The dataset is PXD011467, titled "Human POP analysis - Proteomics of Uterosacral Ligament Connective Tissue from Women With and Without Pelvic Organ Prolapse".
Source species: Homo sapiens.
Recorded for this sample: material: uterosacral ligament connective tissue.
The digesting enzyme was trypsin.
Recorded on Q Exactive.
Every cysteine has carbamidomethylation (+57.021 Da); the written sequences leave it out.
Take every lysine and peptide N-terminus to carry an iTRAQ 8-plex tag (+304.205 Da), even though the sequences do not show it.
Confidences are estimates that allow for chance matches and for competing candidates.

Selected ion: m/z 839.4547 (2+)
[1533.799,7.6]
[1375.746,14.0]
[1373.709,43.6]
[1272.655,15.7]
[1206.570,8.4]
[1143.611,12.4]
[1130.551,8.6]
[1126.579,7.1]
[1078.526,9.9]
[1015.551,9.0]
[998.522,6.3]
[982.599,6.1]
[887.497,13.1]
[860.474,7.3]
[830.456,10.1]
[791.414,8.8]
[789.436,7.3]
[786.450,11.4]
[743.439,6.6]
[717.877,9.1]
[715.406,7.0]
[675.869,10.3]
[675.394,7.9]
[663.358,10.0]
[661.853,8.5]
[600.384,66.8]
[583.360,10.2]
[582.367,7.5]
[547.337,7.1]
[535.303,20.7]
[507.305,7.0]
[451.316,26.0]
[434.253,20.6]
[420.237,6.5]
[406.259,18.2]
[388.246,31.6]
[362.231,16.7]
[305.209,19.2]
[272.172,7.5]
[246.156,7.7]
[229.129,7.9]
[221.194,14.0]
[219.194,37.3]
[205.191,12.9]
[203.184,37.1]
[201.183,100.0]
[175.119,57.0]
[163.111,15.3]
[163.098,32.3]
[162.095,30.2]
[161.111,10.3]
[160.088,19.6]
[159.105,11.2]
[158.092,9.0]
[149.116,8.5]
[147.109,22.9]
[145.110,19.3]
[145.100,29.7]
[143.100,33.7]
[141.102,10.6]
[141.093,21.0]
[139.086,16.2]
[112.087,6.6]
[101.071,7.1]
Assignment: TEQQTADQLLAR
P(correct): 99%
Alternative assignments: -
Calculated monoisotopic mass: 1676.9000 Da; Mass error: -3.1 ppm; Backbone bonds with an ion: 10 of 11; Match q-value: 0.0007; Protein match: Laminin subunit gamma-1 (LAMC1, P11047); Protein's organism: Homo sapiens; Measured neutral mass: 1676.895 Da
Labelled peaks:
101.071: immonium Q
112.087: immonium R-NH3
158.092: y(1)-NH3
175.119: y(1)
229.129: y(2)-NH3
246.156: y(2)
406.259: b(1)
507.305: a(2)
535.303: b(2)
583.360: y(5)-NH3
600.384: y(5)
663.358: b(3)
715.406: y(6)
786.450: y(7)
791.414: b(4)
830.456: precursor-H2O++
887.497: y(8)
998.522: y(9)-NH3
1015.551: y(9)
1078.526: b(7)
1126.579: y(10)-NH3
1143.611: y(10)
1206.570: b(8)
1272.655: y(11)